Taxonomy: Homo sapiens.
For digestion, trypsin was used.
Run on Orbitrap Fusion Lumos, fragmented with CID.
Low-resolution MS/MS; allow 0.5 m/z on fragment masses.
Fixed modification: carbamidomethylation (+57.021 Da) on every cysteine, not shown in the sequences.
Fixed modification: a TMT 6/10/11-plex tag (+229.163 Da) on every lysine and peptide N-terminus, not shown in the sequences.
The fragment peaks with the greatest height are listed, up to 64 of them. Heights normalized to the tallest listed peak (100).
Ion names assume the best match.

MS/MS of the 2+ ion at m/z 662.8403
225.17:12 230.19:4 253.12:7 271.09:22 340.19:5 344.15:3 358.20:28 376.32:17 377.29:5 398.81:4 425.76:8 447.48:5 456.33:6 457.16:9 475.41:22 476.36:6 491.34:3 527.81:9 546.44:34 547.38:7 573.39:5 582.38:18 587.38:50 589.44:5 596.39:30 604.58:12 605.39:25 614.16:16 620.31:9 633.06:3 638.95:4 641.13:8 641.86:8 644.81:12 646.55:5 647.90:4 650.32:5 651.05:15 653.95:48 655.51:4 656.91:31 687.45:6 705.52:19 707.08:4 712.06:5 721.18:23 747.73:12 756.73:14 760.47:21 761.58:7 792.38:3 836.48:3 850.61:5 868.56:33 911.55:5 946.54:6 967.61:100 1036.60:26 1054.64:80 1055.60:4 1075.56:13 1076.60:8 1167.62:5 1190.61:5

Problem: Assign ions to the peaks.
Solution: 271.09 is y2, 358.20 is y3, 457.16 is y4, 620.31 is y5, 377.29 is b1, 491.34 is b2, 604.58 is b3, 705.52 is b4, 868.56 is b5, 967.61 is b6, 1054.64 is b7, 596.39 is b8(2+), 253.12 is y2-18, 340.19 is y3-18, 587.38 is b3-17, 687.45 is b4-18, 850.61 is b5-18, 1036.60 is b7-18, 653.95 is parent-18(2+), 1055.60 is b7+i

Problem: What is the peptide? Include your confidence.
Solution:
* FNLTYVSHD: 99%

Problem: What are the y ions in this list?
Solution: y2, y3, y4 and y5.

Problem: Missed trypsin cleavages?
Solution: No site was missed.